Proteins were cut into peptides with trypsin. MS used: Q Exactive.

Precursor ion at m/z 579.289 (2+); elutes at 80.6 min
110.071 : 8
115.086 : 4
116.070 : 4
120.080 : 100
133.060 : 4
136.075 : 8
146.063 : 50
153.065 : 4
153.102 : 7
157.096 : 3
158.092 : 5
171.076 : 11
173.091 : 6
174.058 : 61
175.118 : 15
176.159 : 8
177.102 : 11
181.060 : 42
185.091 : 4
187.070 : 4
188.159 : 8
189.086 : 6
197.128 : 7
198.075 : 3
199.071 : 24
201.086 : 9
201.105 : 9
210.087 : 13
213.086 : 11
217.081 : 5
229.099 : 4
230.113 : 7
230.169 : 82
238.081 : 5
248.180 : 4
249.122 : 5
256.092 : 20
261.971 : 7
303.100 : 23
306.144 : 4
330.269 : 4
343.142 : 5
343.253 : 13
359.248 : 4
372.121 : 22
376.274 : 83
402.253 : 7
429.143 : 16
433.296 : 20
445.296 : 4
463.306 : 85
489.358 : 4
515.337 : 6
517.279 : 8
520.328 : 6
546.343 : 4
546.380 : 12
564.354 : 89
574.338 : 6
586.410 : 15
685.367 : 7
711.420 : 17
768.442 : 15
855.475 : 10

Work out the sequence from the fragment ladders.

Precursor m/z 579.289, charge 2+, neutral mass 1156.563 Da.

y ladder, read from the C-terminal end, beginning with water plus a proton (19.018):
y1 376.274: +357.256 = K(+229.16)
y2 463.306: +87.032 = S
y3 564.354: +101.048 = T
y4 711.420: +147.066 = F
y5 768.442: +57.022 = G
y6 855.475: +87.033 = S
MH+ exceeds the last y ion by 302.10, corresponding to residues not identified by this step

Stepping through the b ions from the N-terminus, beginning from a proton (1.007):
b1 174.058: +173.051 = M with the terminal +42.01
b2 303.100: +129.042 = E

The sequence assigned to this spectrum is [Acetyl]-MESGFTSK[TMT6plex], and its computed mass is 1156.564 Da.

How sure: 99%
Fragment assignments: imm F 120.080, a1 146.063, internal-TS-18 171.076, b1 174.058, internal-TS 189.086, internal-ES-18 199.071, internal-ES 217.081, whole tag 230.169, internal-FT 249.122, b2 303.100, internal-GFT 306.144, y1-17 359.248, b3-18 372.121, y1 376.274, b4-18 429.143, y2-18 445.296, y2 463.306, y3-18 546.343, y3 564.354, y4 711.420, y5 768.442, y6 855.475